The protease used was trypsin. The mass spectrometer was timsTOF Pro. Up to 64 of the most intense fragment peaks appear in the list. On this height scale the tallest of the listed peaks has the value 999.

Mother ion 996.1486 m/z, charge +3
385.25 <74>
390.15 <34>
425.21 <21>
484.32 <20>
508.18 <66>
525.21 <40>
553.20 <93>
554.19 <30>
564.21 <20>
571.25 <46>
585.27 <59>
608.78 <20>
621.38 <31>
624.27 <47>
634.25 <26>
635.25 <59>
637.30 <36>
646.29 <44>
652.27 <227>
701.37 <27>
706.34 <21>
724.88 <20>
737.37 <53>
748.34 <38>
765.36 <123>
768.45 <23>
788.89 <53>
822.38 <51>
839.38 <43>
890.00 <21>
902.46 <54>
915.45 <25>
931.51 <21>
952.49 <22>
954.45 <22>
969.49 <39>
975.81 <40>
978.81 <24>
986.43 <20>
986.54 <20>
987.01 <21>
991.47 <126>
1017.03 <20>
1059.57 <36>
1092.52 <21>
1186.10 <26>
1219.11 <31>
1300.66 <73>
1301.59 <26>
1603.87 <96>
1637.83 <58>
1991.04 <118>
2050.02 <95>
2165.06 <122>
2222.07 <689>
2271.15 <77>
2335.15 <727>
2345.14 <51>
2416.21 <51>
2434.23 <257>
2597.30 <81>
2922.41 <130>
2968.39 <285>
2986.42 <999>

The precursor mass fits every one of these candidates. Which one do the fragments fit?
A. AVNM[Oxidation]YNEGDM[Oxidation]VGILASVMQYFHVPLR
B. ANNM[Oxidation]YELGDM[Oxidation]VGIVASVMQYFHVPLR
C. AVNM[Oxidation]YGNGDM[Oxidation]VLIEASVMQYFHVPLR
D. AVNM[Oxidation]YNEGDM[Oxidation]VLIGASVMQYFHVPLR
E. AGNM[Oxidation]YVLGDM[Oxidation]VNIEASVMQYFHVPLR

The answer is E. Matching b and y ions: 7 for A, 7 for B, 10 for C, 7 for D and 20 for E.

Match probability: 0.95
Interpreted peaks:
y3	385.25
b4	390.15
y4	484.32
a5	525.21
b5	553.20
y5	621.38
b6-NH3	635.25
b6	652.27
a7	737.37
b7-NH3	748.34
b7	765.36
y6	768.45
y13++	788.89
b8	822.38
y15++	902.46
y23+++	915.45
y7	931.51
y8	1059.57
b23++	1301.59
y17	2050.02
y18	2165.06
y19	2222.07
y20-CH4SO	2271.15
y20	2335.15
y21-H2O	2416.21
y21	2434.23
y22	2597.30
prec	2986.42